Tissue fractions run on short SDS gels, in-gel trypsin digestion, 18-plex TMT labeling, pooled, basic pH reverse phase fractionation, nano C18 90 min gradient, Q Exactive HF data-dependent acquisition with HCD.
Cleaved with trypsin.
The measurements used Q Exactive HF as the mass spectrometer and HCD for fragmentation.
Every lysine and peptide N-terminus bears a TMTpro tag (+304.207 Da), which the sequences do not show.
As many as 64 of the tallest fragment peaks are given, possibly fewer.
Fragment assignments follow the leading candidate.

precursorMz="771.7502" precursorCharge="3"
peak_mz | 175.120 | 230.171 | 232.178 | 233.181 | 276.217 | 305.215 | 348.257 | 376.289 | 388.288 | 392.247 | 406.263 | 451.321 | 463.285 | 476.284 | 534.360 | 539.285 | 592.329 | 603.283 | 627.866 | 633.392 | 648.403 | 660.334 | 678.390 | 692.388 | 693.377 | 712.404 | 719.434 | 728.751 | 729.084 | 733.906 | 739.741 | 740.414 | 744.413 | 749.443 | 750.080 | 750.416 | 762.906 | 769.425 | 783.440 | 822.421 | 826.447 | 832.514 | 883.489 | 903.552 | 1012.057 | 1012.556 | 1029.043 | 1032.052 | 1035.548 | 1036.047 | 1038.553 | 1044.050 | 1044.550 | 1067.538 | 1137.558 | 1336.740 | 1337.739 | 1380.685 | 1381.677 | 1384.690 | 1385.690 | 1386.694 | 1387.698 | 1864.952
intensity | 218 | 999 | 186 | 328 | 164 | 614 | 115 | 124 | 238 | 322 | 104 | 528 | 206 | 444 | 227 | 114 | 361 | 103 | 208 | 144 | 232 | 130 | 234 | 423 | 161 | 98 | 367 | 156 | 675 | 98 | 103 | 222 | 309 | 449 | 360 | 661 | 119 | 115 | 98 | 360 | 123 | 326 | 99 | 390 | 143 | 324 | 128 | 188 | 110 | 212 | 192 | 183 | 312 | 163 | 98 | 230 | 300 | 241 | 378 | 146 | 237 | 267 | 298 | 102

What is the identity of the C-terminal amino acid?
Lysine, written K.

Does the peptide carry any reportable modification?
Yes, the peptide has oxidation on M8 and oxidation on M11.

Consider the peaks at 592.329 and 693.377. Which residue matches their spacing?
The spacing of 101.048 matches threonine (T), whose residue mass is 101.048.

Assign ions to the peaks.
tag ion = 305.215, b1 = 392.247, y1 = 451.321, b2 = 463.285, y2-CH4SO = 534.360, b3 = 592.329, b6^2 = 627.866, y3-CH4SO = 648.403, b7^2 = 692.388, b4 = 693.377, y3 = 712.404, precursor-CH4SO^3 = 750.416, y4 = 783.440, b5 = 822.421

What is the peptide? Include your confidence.
SAETEKEM(+15.99)ANM(+15.99)K
Confidence: 0.99

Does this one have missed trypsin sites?
The missed-cleavage count is 1, with no cut after K6.